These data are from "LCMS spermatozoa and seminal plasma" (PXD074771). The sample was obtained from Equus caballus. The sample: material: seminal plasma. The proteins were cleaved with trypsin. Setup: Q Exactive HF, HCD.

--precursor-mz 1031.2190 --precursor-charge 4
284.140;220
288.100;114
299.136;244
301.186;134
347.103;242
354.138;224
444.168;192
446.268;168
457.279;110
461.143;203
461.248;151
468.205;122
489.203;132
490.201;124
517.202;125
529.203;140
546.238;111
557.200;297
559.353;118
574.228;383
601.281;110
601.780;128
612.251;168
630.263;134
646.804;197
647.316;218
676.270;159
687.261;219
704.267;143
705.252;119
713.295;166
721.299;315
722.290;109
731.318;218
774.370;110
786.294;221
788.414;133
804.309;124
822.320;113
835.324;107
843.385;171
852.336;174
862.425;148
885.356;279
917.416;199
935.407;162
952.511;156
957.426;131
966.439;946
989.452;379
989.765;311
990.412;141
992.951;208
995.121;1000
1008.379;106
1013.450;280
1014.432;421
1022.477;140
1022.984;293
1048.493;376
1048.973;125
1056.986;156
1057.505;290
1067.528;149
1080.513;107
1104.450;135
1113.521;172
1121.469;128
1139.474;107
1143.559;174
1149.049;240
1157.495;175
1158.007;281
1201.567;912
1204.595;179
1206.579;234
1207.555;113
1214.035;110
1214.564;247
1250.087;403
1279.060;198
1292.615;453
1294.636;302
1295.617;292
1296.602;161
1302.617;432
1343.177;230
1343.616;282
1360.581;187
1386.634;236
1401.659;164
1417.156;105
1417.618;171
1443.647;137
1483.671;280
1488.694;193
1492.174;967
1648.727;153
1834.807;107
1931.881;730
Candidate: C(+57.02)GENLFMSSIPNSWSDAIQNWHDEVHDFK(+57.02)YGVGPK
Assignment confidence: fair
Not ruled out: C(+57.02)GENLFMSSIPNSWSDAIQNWHDEVHDFKYGVGPK(+57.02) [speculative]
Precursor neutral mass: 4120.847 Da
Interpreted peaks, assuming the first:
301.186 y3+
347.103 b3+
457.279 y5+
461.143 b4+
557.200 b5-NH3+
574.228 b5+
704.267 b6-NH3+
721.299 b6+
774.370 y13++
788.414 y7-NH3+
835.324 b7-NH3+
852.336 b7+
952.511 y8+
992.951 y16++
995.121 y25+++
1008.379 b9-H2O+
1048.493 y17-NH3++
1056.986 y17++
1067.528 y9+
1113.521 y18++
1121.469 b10-H2O+
1139.474 b10+
1149.049 y19++
1204.595 y10+
1206.579 y20++
1250.087 y21++
1279.060 b22-H2O++
1386.634 y23++
1443.647 y24++
1483.671 y25-NH3++
1492.174 y25++